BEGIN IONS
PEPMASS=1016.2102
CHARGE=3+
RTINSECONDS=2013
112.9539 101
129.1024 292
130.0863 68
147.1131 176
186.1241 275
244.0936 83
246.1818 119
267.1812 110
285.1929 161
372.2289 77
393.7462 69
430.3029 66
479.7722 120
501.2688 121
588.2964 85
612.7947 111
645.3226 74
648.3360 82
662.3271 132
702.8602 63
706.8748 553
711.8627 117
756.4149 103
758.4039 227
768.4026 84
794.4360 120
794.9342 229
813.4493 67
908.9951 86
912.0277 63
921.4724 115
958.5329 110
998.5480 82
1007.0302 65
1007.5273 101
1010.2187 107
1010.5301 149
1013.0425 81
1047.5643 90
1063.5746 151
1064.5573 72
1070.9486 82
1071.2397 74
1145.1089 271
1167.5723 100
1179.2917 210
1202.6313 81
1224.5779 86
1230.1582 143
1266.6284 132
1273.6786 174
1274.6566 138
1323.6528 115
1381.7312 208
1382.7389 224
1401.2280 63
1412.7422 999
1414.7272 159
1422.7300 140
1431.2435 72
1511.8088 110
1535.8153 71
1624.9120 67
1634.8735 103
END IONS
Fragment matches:
129.1024  y1-H2O
130.0863  y1-NH3
147.1131  y1
186.1241  b2
246.1818  y2
267.1812  b3-H2O
285.1929  b3
372.2289  b4
393.7462  y7²⁺
430.3029  y4
479.7722  y9²⁺
501.2688  b5
588.2964  b6
612.7947  b12²⁺
645.3226  b7
662.3271  b13²⁺
702.8602  b14-H2O²⁺
706.8748  y13²⁺
711.8627  b14²⁺
756.4149  y14²⁺
758.4039  b8
768.4026  b15²⁺
912.0277  y17²⁺
921.4724  b9
958.5329  y9
1010.5301  parent-NH3³⁺
1013.0425  y19²⁺
1063.5746  y20²⁺
1064.5573  b21-H2O²⁺
1145.1089  y21²⁺
1224.5779  b12
1230.1582  y23²⁺
1273.6786  y24²⁺
1323.6528  b13
1381.7312  y26²⁺
1401.2280  b27²⁺
1412.7422  y13
1422.7300  b14
1431.2435  y27²⁺
1511.8088  y14
1535.8153  b15
1624.9120  y15
1634.8735  b16
Rank 1: GKVSESGIYTSDVVLVPLEDGDRAEALVK, probability 99%
Theoretical neutral mass: 3045.5870 Da; Error: +7.1 ppm; Bonds covered: 19 of 28; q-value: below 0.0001; Protein match: 4-phosphopantoate--beta-alanine ligase (MMP1306, Q6LXP3); Residues: 145-173; Protein's organism: Methanococcus maripaludis; Residues the ladder does not order: G1-K2, S11-D12, P17-D20, G21-D22, R23-E25, A26-L27

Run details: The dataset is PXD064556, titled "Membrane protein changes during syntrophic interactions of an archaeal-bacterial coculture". The study covers Nitratidesulfovibrio vulgaris str. Hildenborough and Methanococcus maripaludis S2. Recorded for this sample: treatment: monoculture; material: whole cells; medium: CCMA medium, anaerobic, 37 °C; time: stationary phase. Cleaved with trypsin. Fragment spectra were generated by HCD and measured on Orbitrap Exploris 480.